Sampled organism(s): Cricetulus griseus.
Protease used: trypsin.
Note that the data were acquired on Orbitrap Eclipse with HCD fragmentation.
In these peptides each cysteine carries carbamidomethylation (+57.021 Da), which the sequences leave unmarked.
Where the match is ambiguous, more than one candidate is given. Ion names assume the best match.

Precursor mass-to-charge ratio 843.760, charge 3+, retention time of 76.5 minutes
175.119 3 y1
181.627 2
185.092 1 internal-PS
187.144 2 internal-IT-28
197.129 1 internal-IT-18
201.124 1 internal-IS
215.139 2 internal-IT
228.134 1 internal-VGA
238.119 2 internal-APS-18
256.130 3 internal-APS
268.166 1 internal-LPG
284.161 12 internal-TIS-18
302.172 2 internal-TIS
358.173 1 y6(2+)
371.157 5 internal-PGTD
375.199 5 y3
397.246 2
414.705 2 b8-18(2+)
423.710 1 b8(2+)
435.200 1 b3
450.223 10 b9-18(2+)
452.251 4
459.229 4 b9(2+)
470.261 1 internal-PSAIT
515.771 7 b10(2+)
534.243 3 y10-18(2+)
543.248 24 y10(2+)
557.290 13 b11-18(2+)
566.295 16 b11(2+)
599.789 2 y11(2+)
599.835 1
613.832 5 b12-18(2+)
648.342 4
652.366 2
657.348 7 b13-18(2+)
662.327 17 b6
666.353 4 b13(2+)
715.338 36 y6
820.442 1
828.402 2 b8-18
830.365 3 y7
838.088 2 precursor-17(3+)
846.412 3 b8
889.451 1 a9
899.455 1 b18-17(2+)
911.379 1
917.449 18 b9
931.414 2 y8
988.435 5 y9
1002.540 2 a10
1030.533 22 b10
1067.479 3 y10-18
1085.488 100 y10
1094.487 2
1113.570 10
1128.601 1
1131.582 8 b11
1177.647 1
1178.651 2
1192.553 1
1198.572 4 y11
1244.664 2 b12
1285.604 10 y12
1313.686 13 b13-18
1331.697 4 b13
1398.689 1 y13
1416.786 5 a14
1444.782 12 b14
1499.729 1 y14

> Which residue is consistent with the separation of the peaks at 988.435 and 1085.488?
Delta = 97.053; match: proline (P) (residue mass 97.053).

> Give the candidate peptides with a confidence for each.
RYDVGAPSAITISLPGTDPQDAER (0.99)